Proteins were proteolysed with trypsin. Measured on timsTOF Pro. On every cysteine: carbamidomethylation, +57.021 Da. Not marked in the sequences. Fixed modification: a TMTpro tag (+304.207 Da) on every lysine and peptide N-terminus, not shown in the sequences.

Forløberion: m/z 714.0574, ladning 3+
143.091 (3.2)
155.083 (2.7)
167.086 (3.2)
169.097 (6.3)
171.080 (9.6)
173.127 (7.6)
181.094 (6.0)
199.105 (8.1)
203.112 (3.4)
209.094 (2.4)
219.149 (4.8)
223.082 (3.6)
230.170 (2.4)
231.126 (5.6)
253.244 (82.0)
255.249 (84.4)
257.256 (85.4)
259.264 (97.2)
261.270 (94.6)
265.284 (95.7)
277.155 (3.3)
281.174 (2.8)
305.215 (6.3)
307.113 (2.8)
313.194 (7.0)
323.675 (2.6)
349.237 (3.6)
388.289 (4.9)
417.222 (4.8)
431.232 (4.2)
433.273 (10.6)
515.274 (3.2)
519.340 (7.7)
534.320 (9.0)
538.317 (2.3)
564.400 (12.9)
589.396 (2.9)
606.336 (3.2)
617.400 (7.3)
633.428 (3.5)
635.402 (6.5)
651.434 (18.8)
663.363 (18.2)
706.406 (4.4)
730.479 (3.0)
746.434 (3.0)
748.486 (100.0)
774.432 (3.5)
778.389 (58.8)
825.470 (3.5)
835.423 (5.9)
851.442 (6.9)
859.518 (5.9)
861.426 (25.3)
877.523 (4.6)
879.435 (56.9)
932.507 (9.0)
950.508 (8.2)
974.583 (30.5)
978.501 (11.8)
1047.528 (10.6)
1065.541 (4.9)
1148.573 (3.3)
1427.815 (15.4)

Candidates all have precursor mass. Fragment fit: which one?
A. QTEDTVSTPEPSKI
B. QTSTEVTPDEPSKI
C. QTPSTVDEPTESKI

A, sequence QTEDTVSTPEPSKI.

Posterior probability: 99%
What each peak is:
cleaved tag 305.215
b1+ 433.273
b2+ 534.320
y7++ 538.317
y2+ 564.400
y3-H2O+ 633.428
y3+ 651.434
b3+ 663.363
y4-H2O+ 730.479
int EPSK 746.434
y4+ 748.486
b4+ 778.389
a5+ 851.442
y5-H2O+ 859.518
b5-H2O+ 861.426
y5+ 877.523
b5+ 879.435
a6+ 950.508
y6+ 974.583
b6+ 978.501
b7-H2O+ 1047.528
b7+ 1065.541
b8-H2O+ 1148.573